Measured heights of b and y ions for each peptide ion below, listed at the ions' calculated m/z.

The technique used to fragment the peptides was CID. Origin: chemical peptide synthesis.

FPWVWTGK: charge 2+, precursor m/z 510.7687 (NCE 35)
776.4090:1000 "y6"
491.2613:387 "y4"
590.3297:341 "y5"
388.7081:273 "y6 2+"
245.1284:205 "b2"
873.4617:159 "y7"
431.2078:136 "b3"
874.4246:114 "b7"
305.1819:68 "y3"
530.2762:68 "b4"
204.1343:45 "y2"
716.3555:23 "b5"

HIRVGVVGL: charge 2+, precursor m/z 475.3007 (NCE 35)
381.2427:1000 "b7 2+"
409.7534:890 "b8 2+"
699.4512:610 "y7"
662.4097:450 "b6"
761.4781:340 "b7"
812.5353:300 "y8"
331.7085:290 "b6 2+"
251.1503:200 "b2"
189.1234:180 "y2"
818.4995:180 "b8"
288.1918:100 "y3"
407.2514:80 "b3"
444.2816:50 "y5"
543.3501:50 "y6"
506.3198:40 "b4"
563.3412:40 "b5"
387.2602:30 "y4"
282.1743:20 "b5 2+"
350.2292:20 "y7 2+"

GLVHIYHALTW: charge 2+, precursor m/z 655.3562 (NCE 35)
553.3113:1000 "b10 2+"
1004.5676:570 "b9"
502.7874:330 "b9 2+"
306.1448:310 "y2"
446.2454:300 "b8 2+"
520.3242:280 "b5"
891.4835:160 "b8"
820.4464:150 "b7"
790.3882:120 "y6"
627.3250:110 "y5"
903.4723:90 "y7"
1040.5312:90 "y8"
1105.6152:90 "b10"
410.7269:80 "b7 2+"
683.3875:70 "b6"
407.2401:60 "b4"
205.0972:50 "y1"
419.2289:50 "y3"
570.3035:50 "y9 2+"
452.2398:30 "y7 2+"
490.2660:30 "y4"

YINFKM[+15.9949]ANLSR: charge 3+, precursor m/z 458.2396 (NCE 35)
548.7820:1000 "y9 2+"
277.1547:160 "b2"
442.7204:90 "b7 2+"
375.2350:70 "y3"
489.2780:60 "y4"
407.2018:50 "b6 2+"
560.3151:50 "y5"
262.1510:40 "y2"
605.3240:40 "y10 2+"
354.1789:30 "y6 2+"
491.7606:30 "y8 2+"
499.7419:30 "b8 2+"
556.2839:30 "b9 2+"
175.1190:20 "y1"
245.1426:20 "y4 2+"
391.1976:20 "b3"
418.2263:20 "y7 2+"
333.6841:10 "b5 2+"
599.7999:10 "b10 2+"
666.3610:10 "b5"
707.3505:10 "y6"

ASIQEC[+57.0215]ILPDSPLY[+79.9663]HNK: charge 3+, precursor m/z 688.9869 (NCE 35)
575.7501:1000 "y9 2+"
632.2921:460 "y10 2+"
833.3707:400 "y13 2+"
768.8495:390 "y12 2+"
469.7102:310 "y7 2+"
897.4000:300 "y14 2+"
953.9421:220 "y15 2+"
915.4604:110 "b8"
802.3763:90 "b7"
1150.4929:90 "y9"
529.2617:80 "b5"
426.1942:70 "y6 2+"
902.9024:70 "b15 2+"
400.2191:50 "b4"
641.2443:50 "y4"
851.3811:50 "y6"
997.4581:40 "y16 2+"
527.2237:30 "y8 2+"
938.4131:30 "y7"
1127.5402:30 "b10"
272.1605:20 "b3"
398.2146:20 "y3"
754.3284:20 "y5"
959.9239:20 "b16 2+"
1214.5721:20 "b11"

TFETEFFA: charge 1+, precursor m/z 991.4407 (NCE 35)
902.3931:1000 "b7"
755.3246:541 "b6"
608.2562:224 "b5"
378.1660:47 "b3"
614.2820:47 "y5"
743.3246:47 "y6"
479.2137:35 "b4"
384.1918:12 "y3"

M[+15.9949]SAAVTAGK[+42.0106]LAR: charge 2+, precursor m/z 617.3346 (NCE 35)
758.4519:1000 "y7"
586.3671:500 "y5"
857.5203:480 "y8"
928.5574:350 "y9"
657.4042:300 "y6"
476.2173:250 "b5"
377.1489:200 "b4"
359.2401:180 "y3"
235.0747:150 "b2"
306.1118:150 "b3"
648.3021:110 "b7"
999.5945:110 "y10"
577.2650:100 "b6"
529.3456:90 "y4"
246.1561:80 "y2"
988.5132:80 "b10"
1059.5503:80 "b11"
875.4291:70 "b9"
530.2788:30 "b11 2+"
705.3236:30 "b8"
464.7823:20 "y9 2+"
175.1190:10 "y1"
329.2057:10 "y6 2+"
429.2638:10 "y8 2+"
500.3009:10 "y10 2+"
543.8170:10 "y11 2+"
1086.6266:10 "y11"

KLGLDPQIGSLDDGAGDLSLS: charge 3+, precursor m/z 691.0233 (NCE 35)
983.5100:1000 "b20 2+"
926.9680:660 "b19 2+"
561.8295:220 "b11 2+"
676.8564:200 "b13 2+"
740.8857:190 "b15 2+"
883.4520:180 "b18 2+"
826.9099:120 "b17 2+"
619.3430:110 "b12 2+"
624.3715:100 "b6"
949.4109:80 "y10"
527.3188:70 "b5"
591.2985:70 "y6"
752.4301:60 "b7"
505.2875:50 "b10 2+"
662.3356:50 "y7"
769.3965:50 "b16 2+"
834.3840:50 "y9"
865.5142:50 "b8"
433.2607:40 "b8 2+"
705.3672:40 "b14 2+"
719.3570:40 "y8"
922.5356:40 "b9"
412.2918:30 "b4"
419.2500:30 "y4"
534.2770:30 "y5"
1206.5485:30 "y13"
461.7715:20 "b9 2+"
1009.5677:20 "b10"
219.1339:10 "y2"
306.1660:10 "y3"
376.7187:10 "b7 2+"
1062.4950:10 "y11"
1149.5270:10 "y12"

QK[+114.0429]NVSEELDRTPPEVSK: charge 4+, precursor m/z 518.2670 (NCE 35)
635.8355:1000 "y11 2+"
700.3568:860 "y12 2+"
743.8728:430 "y13 2+"
571.3142:390 "y10 2+"
496.2510:240 "y13 3+"
328.6843:200 "y6 2+"
457.2587:200 "y8 2+"
336.1772:160 "b5 2+"
559.3086:160 "y5"
465.2198:140 "b7 2+"
567.2881:140 "y15 3+"
656.3614:120 "y6"
400.6985:100 "b6 2+"
707.8497:90 "b11 2+"
467.2403:80 "y12 3+"
472.2355:80 "b11 3+"
305.1749:70 "y8 3+"
657.3259:70 "b10 2+"
584.3151:60 "b4"
485.2467:50 "b3"
671.3471:50 "b5"
292.6612:40 "b4 2+"
333.2133:30 "y3"
424.2261:30 "y11 3+"
438.5530:30 "b10 3+"
648.0007:30 "y16 3+"
381.2119:20 "y10 3+"
529.2738:20 "y14 3+"
536.9374:20 "b13 3+"
757.4091:20 "y7"
800.3897:20 "b6"
234.1448:10 "y2"
371.2037:10 "b2"
462.2558:10 "y4"
579.9516:10 "b14 3+"
612.9744:10 "b15 3+"
641.9850:10 "b16 3+"
913.5101:10 "y8"
929.4323:10 "b7"

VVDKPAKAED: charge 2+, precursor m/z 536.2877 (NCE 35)
469.7689:1000 "b9 2+"
630.3093:451 "y6"
873.4312:314 "y8"
486.7535:255 "y9 2+"
738.4509:255 "b7"
437.2193:177 "y8 2+"
379.7058:98 "y7 2+"
405.2476:98 "b8 2+"
758.4043:98 "y7"
809.4880:98 "b8"
938.5306:98 "b9"
199.1441:78 "b2"
314.1711:59 "b3"
315.6583:59 "y6 2+"
442.2660:59 "b4"
334.1245:39 "y3"
462.2195:39 "y4"
972.4996:39 "y9"

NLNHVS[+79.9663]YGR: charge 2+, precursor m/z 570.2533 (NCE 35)
562.2021:1000 "y4"
513.2319:970 "y8 2+"
395.2037:200 "y3"
456.6898:170 "y7 2+"
479.2361:130 "b4"
798.3294:70 "y6"
175.1190:60 "y1"
578.3045:60 "b5"
228.1343:50 "b2"
399.6684:50 "y6 2+"
912.3724:50 "y7"
342.1772:40 "b3"
745.3029:40 "b6"
483.1975:30 "b8 2+"
965.3877:30 "b8"
232.1404:20 "y2"
331.1389:20 "y5 2+"
661.2705:20 "y5"

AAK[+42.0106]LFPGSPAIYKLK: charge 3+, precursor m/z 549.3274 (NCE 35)
667.3976:1000 "y12 2+"
610.8555:580 "y11 2+"
537.3213:560 "y10 2+"
313.1870:400 "b3"
752.4503:310 "y13 2+"
416.7682:240 "y7 2+"
573.3395:110 "b5"
832.5291:110 "y7"
426.2711:100 "b4"
814.4457:90 "b8"
407.7265:50 "b8 2+"
664.4392:50 "y5"
1073.6354:50 "y10"
460.2842:40 "y8 2+"
727.4138:40 "b7"
735.4763:30 "y6"
787.9689:20 "y14 2+"
260.1969:10 "y2"
388.2918:10 "y3"
488.7949:10 "y9 2+"
491.7715:10 "b10 2+"
976.5826:10 "y9"
982.5356:10 "b10"